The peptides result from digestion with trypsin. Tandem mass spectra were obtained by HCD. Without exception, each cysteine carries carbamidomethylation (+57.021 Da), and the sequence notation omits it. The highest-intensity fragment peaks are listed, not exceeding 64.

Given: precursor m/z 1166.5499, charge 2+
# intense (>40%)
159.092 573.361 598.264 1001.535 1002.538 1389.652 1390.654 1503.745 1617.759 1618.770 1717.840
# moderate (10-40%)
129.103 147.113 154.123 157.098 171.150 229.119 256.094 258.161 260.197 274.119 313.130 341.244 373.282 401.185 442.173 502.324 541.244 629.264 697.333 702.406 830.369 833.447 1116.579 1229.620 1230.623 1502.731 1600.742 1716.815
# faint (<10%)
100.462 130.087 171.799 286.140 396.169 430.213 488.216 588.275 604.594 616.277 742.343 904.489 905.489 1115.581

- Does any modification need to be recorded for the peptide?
  No, none.

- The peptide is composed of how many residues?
  Peptide length = 21 residues.

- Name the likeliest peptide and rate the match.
  1) GVEGSWVDICNNPAMEAEILK - almost certain

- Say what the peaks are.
  147.11 → y1
260.20 → y2
373.28 → y3
502.32 → y4
573.36 → y5
702.41 → y6
833.45 → y7
904.49 → y8
1001.54 → y9
1115.58 → y10
1229.62 → y11
1389.65 → y12
1502.73 → y13
1617.76 → y14
157.10 → b2
286.14 → b3
616.28 → b6
830.37 → b8
130.09 → y1-NH3
1600.74 → y14-NH3
598.26 → b6-H2O
697.33 → b7-H2O
129.10 → a2
588.28 → a6
229.12 → internal VE
274.12 → internal SW
401.19 → internal WVD
488.22 → internal SWVD
629.26 → internal PAMEAE
159.09 → imm. W
1002.54 → y9 iso1
1230.62 → y11 iso1
1390.65 → y12 iso1
1503.75 → y13 iso1
1618.77 → y14 iso1

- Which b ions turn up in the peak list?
  b2, b3, b6 and b8.

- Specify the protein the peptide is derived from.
  Long-chain-fatty-acid--CoA ligase 4 (Acsl4, Q9QUJ7), residues 631 to 651.

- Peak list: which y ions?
  y1, y2, y3, y4, y5, y6, y7, y8, y9, y10, y11, y12, y13 and y14.

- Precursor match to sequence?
  The m/z calculates to 1166.5510, so the error is -1.0 ppm.